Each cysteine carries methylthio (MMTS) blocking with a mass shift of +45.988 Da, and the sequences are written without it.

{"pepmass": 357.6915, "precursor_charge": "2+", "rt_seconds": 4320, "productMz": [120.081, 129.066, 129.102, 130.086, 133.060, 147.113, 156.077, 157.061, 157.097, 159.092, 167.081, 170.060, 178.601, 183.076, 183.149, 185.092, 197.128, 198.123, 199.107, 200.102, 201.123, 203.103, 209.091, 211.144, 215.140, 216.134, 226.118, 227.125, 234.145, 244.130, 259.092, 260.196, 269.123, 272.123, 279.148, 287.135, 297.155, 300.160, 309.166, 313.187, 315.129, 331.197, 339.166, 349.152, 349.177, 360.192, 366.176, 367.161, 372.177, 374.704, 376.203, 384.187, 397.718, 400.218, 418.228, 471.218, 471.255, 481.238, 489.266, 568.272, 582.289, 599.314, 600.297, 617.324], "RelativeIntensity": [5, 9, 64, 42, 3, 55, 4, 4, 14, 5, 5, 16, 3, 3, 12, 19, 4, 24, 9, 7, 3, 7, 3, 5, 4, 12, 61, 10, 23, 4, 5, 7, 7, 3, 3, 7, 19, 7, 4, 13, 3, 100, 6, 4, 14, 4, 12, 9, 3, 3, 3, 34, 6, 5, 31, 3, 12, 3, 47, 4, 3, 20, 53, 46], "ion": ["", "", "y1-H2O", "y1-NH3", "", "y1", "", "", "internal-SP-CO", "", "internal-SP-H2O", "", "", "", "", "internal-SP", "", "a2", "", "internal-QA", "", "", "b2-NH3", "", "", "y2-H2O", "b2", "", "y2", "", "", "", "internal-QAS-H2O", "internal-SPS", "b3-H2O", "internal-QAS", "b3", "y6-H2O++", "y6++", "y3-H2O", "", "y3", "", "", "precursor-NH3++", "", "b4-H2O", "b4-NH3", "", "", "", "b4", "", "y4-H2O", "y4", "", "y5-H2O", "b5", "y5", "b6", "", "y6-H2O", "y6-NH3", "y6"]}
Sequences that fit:
1. PQASPSK 0.99
Modified residues: none
Monoisotopic mass: 713.3708 Da
Mass error: -3.3 ppm
Explained intensity: 83%
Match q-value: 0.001
Measured neutral mass: 713.368 Da
Specificity: one end was not made by the enzyme
Order not fixed by the main ion series: none

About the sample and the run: The specimen is from Marchantia polymorpha. Digest: trypsin. MS/MS on Orbitrap Exploris 480, fragmentation by HCD.